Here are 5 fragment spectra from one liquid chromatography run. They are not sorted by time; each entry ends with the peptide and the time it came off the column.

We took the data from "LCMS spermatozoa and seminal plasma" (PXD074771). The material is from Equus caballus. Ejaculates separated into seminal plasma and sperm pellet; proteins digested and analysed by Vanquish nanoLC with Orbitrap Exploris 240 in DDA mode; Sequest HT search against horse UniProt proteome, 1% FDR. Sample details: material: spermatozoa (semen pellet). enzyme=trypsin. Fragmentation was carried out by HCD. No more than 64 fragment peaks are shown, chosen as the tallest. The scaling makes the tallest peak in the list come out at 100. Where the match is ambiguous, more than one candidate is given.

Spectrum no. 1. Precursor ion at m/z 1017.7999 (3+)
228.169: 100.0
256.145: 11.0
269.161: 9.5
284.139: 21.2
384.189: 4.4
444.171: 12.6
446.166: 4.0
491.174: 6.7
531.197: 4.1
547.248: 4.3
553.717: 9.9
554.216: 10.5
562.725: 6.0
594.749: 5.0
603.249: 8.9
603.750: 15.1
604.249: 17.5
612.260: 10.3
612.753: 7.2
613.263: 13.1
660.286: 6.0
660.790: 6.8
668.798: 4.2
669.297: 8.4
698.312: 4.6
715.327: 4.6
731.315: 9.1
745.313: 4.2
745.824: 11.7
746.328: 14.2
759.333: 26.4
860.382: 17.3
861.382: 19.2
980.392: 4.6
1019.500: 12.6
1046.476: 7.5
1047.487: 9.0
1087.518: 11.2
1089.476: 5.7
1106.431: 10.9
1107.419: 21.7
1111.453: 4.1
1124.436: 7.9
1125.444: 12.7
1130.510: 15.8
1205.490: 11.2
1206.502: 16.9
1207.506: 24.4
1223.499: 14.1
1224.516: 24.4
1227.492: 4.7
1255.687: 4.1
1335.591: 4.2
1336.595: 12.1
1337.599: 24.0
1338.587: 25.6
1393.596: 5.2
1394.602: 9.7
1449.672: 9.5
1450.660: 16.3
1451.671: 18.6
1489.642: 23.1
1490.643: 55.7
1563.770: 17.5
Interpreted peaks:
  269.161 y2
  384.189 y3
  547.248 y4
  759.333 y6
  860.382 y7
  1046.476 y9
  1206.502 y10
  603.750 y10(2+)
  1489.642 y12
  745.313 y12(2+)
  980.392 b8
  1124.436 b10
  562.725 b10(2+)
  1223.499 b11
  612.260 b11(2+)
  1336.595 b12
  668.798 b12(2+)
  1449.672 b13
  594.749 y10-18(2+)
  1106.431 b10-18
  553.717 b10-18(2+)
  1205.490 b11-18
  603.249 b11-18(2+)
  1087.518 b19-18(2+)
  444.171 int PWC(cam)
  554.216 b10-18(2+) isotope
  604.249 y10(2+) isotope
  1047.487 y9 isotope
  1207.506 y10 isotope
Proposed peptide: TYHTC(cam)TTDGSVLLIPWC(cam)SVTPDYDLH
Match confidence: high
Elution time: 44.9 minutes

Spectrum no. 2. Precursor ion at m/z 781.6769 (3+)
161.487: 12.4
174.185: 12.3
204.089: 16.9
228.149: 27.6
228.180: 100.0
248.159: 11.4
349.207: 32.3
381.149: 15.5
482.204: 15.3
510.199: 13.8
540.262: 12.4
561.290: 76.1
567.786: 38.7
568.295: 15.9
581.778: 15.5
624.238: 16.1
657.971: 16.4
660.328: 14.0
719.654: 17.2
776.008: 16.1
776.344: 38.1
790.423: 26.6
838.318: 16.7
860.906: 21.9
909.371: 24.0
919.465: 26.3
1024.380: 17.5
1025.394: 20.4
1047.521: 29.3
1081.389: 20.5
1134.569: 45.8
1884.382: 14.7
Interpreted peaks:
  248.159 y2
  349.207 y3
  561.290 y5
  790.423 y7
  919.465 y8
  1047.521 y10
  1134.569 y11
  567.786 y11(2+)
  660.328 y13(2+)
  719.654 y21(3+)
  510.199 b5
  624.238 b6
  1024.380 b10
  1081.389 b11
  381.149 b8-17(2+)
  776.008 p-17(3+)
  776.344 p-17(3+) isotope
Proposed peptide: AN(deam)GEHNGPMDGQSGAETKPDTTK
Match confidence: fairly high
Not ruled out: ANGEHN(deam)GPMDGQSGAETKPDTTK - very low
Too few site-determining ions to place the modification firmly.
Elution time: 15.1 minutes

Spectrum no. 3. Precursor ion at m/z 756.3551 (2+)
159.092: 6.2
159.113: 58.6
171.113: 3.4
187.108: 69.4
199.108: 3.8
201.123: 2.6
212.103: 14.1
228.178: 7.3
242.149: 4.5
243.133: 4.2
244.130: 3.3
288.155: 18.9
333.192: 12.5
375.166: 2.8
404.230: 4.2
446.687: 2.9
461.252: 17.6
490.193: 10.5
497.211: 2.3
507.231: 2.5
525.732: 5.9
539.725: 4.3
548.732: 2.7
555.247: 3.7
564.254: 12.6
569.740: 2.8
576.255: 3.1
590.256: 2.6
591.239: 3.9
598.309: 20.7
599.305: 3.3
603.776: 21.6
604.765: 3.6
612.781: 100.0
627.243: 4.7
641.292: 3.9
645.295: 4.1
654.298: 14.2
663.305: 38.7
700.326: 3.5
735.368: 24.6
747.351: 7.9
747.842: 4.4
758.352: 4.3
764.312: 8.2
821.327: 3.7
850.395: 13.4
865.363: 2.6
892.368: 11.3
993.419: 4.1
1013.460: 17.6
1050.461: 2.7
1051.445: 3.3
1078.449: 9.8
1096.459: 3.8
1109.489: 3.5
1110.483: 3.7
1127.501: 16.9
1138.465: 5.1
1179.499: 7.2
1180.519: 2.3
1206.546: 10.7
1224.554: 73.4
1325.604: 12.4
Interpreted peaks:
  333.192 y2
  404.230 y3
  461.252 y4
  598.309 y5
  735.368 y6
  850.395 y7
  1013.460 y8
  507.231 y8(2+)
  1127.501 y9
  564.254 y9(2+)
  1224.554 y10
  612.781 y10(2+)
  1325.604 y11
  663.305 y11(2+)
  187.108 b2
  288.155 b3
  1109.489 y9-18
  1110.483 y9-17
  555.247 y9-18(2+)
  1206.546 y10-18
  603.776 y10-18(2+)
  654.298 y11-18(2+)
  159.113 a2
  747.351 p-18(2+)
  747.842 p-17(2+)
  171.113 int TP-28
  199.108 int TP
  201.123 int VT
  212.103 int PN
  375.166 int PNY
  490.193 int PNYD
  764.312 int PNYDHH
  159.092 W immonium
Proposed peptide: SVTPNYDHHGAWK
Match confidence: high
Elution time: 17.8 minutes

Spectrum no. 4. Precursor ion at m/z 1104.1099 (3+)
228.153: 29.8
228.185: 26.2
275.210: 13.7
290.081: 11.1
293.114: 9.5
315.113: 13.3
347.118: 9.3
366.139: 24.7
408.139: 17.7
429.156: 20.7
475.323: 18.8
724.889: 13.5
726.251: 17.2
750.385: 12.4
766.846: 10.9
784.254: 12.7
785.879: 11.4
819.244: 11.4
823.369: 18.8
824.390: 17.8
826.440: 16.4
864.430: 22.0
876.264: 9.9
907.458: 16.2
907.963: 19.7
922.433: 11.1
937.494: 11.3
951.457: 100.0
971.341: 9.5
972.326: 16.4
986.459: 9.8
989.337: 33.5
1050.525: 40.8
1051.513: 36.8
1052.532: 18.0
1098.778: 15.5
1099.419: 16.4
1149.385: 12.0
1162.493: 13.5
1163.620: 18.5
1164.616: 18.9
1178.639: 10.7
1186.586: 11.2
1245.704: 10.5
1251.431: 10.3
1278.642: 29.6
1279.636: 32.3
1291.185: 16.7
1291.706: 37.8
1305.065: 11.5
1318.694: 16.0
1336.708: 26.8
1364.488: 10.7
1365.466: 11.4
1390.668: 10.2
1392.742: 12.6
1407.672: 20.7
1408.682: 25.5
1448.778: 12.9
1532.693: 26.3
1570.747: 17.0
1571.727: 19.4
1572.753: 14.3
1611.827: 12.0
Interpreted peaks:
  275.210 y2
  475.323 y4
  750.385 y6
  864.430 y7
  951.457 y8
  1050.525 y9
  1163.620 y10
  1278.642 y11
  1407.672 y12
  1570.747 y13
  785.879 y13(2+)
  315.113 b3
  429.156 b4
  819.244 b7
  876.264 b8
  989.337 b9
  1149.385 b10
  1364.488 b12
  1390.668 y12-17
  971.341 b9-18
  972.326 b9-17
  408.139 int YED
  1164.616 y10 isotope
  1279.636 y11 isotope
  1408.682 y12 isotope
Proposed peptide: C(cam)PGNC(cam)DN(deam)GLC(cam)TNSC(cam)EYEDLVSNC(cam)DSLKK
Match confidence: fairly high
Elution time: 35.1 minutes

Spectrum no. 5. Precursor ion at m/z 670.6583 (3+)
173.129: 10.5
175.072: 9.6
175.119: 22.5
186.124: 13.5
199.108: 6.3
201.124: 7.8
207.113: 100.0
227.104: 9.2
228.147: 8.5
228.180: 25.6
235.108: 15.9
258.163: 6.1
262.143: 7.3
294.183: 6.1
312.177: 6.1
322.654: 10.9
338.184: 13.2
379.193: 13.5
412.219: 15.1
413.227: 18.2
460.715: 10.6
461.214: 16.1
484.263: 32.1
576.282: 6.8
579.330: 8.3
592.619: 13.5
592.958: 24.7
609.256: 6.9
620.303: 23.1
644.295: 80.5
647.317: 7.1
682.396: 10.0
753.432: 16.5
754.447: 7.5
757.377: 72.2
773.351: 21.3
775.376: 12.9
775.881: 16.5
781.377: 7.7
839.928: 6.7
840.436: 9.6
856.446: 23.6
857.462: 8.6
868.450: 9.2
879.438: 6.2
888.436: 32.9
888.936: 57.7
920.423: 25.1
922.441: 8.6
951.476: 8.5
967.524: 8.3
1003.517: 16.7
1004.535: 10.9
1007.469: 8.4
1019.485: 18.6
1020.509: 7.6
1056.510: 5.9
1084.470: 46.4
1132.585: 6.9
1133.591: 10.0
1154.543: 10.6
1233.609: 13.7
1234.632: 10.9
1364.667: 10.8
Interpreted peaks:
  175.119 y1
  312.177 y2
  413.227 y3
  207.113 y3(2+)
  484.263 y4
  644.295 y5
  322.654 y5(2+)
  757.377 y6
  379.193 y6(2+)
  856.446 y7
  1003.517 y8
  1233.609 y10
  1364.667 y11
  775.376 y12(2+)
  888.436 y14(2+)
  235.108 b2
  1007.469 b8
  879.438 y14-18(2+)
  199.108 int PE-28
  227.104 int PE
  412.219 int PEK(cam)
  773.351 int PEK(cam)MTE
  775.881 y12(2+) isotope
  888.936 y14(2+) isotope
Proposed peptide: AYPEK(cam)MTEFVLC(cam)ATHR
Match confidence: fairly high
Elution time: 34.5 minutes